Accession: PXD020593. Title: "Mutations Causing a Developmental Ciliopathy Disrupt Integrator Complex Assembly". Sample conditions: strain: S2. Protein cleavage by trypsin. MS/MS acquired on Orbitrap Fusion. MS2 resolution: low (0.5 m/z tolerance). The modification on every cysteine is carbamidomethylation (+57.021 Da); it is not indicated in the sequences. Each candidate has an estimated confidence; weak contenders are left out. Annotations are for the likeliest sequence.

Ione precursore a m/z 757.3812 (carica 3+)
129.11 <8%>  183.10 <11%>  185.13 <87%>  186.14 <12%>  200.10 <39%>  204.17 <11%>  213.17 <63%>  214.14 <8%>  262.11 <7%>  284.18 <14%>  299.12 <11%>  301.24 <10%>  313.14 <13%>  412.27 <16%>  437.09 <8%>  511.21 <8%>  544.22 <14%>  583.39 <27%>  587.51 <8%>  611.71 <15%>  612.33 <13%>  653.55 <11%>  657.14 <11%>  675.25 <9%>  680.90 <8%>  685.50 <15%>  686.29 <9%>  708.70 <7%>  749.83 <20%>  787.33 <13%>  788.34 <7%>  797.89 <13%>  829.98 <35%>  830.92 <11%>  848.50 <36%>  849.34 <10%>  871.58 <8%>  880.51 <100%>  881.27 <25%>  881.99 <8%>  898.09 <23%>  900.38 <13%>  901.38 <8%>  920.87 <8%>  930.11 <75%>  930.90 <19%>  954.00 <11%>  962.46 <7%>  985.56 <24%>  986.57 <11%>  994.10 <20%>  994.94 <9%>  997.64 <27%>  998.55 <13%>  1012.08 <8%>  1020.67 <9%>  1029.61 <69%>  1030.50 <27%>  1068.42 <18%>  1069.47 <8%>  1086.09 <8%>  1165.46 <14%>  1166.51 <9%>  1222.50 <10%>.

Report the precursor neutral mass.
2269.122 Da, obtained as 3 × (m/z − 1.00728).

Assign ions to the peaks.
y2 at 204.17; y5 at 544.22; y7 at 787.33; y8 at 900.38; y10 at 1068.42; y11 at 1165.46; y11^2+ at 583.39; y12 at 1222.50; y12^2+ at 611.71; y13^2+ at 685.50; y14^2+ at 749.83; y15^2+ at 829.98; y16^2+ at 880.51; y16^3+ at 587.51; y17^2+ at 930.11; y18^2+ at 994.10; y19^2+ at 1029.61; y20^2+ at 1086.09; b2 at 213.17; b3 at 284.18; b4 at 412.27; b5 at 511.21; b6 at 612.33; y1-H2O at 129.11; a2 at 185.13; y7 isotope at 788.34; y10 isotope at 1069.47; y11 isotope at 1166.51

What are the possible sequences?
1) VLAQVTCEM[+15.9949]GPPALSRPNEGK, 99%

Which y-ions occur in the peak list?
y2, y5, y7, y8, y10, y11, y12, y13, y14, y15, y16, y17, y18, y19 and y20.

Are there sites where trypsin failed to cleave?
It has none.

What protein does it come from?
Exosome complex component RRP45 (Rrp45, Q8T4A9, Drosophila melanogaster), residues 61 to 81.